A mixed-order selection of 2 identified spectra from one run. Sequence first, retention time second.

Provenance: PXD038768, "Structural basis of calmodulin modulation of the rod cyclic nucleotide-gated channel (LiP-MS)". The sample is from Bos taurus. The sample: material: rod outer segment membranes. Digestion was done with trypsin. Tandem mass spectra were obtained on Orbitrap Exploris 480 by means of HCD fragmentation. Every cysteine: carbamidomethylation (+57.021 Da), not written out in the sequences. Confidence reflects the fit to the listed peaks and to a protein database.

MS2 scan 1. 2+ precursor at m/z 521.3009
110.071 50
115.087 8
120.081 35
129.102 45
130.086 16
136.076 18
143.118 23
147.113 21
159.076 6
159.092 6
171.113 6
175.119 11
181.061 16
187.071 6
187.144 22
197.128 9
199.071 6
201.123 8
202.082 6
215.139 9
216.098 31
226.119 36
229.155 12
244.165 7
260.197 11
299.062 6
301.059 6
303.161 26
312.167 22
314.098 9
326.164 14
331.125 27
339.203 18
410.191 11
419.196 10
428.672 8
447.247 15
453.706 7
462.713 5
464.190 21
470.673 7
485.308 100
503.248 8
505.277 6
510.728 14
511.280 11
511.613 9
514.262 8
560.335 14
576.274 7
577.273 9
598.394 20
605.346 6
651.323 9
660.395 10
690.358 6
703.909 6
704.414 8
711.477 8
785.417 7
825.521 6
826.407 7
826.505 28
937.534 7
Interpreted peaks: y(1)-H2O 129.10, y(1)-NH3 130.09, y(1) 147.11, b(2)-NH3 199.07, b(2) 216.10, y(2) 260.20, b(3)-NH3 314.10, b(3) 331.13, IPQ internal 339.20, y(4) 485.31, y(5) 598.39, y(6) 711.48, y(7) 826.51, y(8)-NH3 937.53
Best candidate: SQDIIPQLK (prob. 0.99)
RT: 72.6 min

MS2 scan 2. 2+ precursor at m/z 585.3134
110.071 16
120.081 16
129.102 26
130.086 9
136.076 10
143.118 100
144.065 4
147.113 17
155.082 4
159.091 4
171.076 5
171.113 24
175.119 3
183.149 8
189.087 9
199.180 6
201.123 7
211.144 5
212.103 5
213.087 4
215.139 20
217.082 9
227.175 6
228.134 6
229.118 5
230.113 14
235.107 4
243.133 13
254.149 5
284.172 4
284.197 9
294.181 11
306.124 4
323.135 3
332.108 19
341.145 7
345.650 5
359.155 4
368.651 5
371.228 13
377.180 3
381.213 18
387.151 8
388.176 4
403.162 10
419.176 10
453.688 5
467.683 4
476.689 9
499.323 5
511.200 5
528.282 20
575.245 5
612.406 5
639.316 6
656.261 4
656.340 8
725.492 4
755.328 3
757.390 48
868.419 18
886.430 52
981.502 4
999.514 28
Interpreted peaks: F immonium 120.08, y(1)-H2O 129.10, y(1)-NH3 130.09, a(2) 143.12, y(1) 147.11, b(2) 171.11, II-CO internal 199.18, TQ-H2O internal 212.10, IE-CO internal 215.14, II internal 227.18, TQ internal 230.11, FS internal 235.11, IE internal 243.13, b(3) 284.20, y(2) 294.18, ETQ-H2O internal 341.15, ETQ internal 359.16, TQF internal 377.18, y(3) 381.21, y(4) 528.28, y(5)-NH3 639.32, y(5) 656.34, y(6) 757.39, y(7)-H2O 868.42, y(7) 886.43, y(8)-H2O 981.50, y(8) 999.51
Best candidate: GIIETQFSFK (prob. 0.99)
RT: 88.7 min